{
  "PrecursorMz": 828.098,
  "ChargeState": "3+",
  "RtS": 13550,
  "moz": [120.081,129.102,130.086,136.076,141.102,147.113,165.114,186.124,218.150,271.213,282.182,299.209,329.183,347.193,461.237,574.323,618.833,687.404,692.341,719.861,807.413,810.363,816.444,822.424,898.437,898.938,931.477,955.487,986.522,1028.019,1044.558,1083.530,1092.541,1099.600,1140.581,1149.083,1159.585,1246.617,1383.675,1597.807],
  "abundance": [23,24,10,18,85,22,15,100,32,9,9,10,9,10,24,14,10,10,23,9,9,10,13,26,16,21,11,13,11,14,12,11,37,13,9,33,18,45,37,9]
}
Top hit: [Carbamidomethyl]-KLESELQTLHSDLDELLNEAK
Match confidence: 85%
Runners-up: K[Carbamidomethyl]LESELQTLHSDLDELLNEAK (5%)
The peaks do not settle the modification site.
Share of listed intensity explained: 88%
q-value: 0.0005
Measured neutral mass: 2481.272 Da
Identified fragments under the best match: 129.102 -> y1-H2O, 130.086 -> y1-NH3, 141.102 -> b2-H2O++, 147.113 -> y1, 186.124 -> b1, 218.150 -> y2, 271.213 -> a2, 282.182 -> b2-NH3, 299.209 -> b2, 329.183 -> y3-H2O, 347.193 -> y3, 461.237 -> y4, 574.323 -> y5, 618.833 -> b10++, 687.404 -> y6, 692.341 -> y12++, 719.861 -> b12++, 816.444 -> y7, 822.424 -> prec-NH3+++, 898.437 -> b15++, 898.938 -> b15++ isotope, 931.477 -> y8, 986.522 -> b8, 1028.019 -> y18++, 1044.558 -> y9, 1083.530 -> y19-H2O++, 1092.541 -> y19++, 1099.600 -> b9, 1149.083 -> y20++, 1159.585 -> y10, 1246.617 -> y11, 1383.675 -> y12, 1597.807 -> y14

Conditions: Source organism: Bombyx mori. The sample: extract: HILIC glycopeptide enrichment, trypsin in-solution digest. Digested with trypsin. Data were collected with HCD fragmentation on Q Exactive HF.